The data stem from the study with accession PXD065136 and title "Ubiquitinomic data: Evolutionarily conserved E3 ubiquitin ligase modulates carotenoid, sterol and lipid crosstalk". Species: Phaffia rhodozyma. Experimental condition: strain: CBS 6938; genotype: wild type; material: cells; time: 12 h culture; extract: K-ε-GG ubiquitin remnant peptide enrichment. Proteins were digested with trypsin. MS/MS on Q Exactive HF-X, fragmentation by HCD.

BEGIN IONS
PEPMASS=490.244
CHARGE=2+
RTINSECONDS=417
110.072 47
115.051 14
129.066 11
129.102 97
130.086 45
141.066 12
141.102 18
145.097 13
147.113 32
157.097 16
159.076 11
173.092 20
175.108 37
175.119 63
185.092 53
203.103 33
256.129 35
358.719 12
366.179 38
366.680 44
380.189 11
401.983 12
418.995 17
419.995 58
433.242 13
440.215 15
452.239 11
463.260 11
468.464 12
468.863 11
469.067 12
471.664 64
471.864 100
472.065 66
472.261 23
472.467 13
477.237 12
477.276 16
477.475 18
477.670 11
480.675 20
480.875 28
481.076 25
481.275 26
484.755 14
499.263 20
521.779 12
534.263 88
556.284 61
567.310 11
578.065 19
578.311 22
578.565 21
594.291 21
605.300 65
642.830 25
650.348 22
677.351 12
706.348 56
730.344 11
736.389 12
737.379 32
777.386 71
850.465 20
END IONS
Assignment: TTATAGGASSR (0.99)
Modified residues: none | Chemical formula: C37H66N14O17 | Share of listed intensity explained: 28% | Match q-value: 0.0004 | Species: Phaffia rhodozyma
What each peak is:
175.108 → a2
175.119 → y1
185.092 → b2-H2O
203.103 → b2
256.129 → b3-H2O
380.189 → y9-H2O 2+
477.237 → y5
534.263 → y6
605.300 → y7
706.348 → y8
777.386 → y9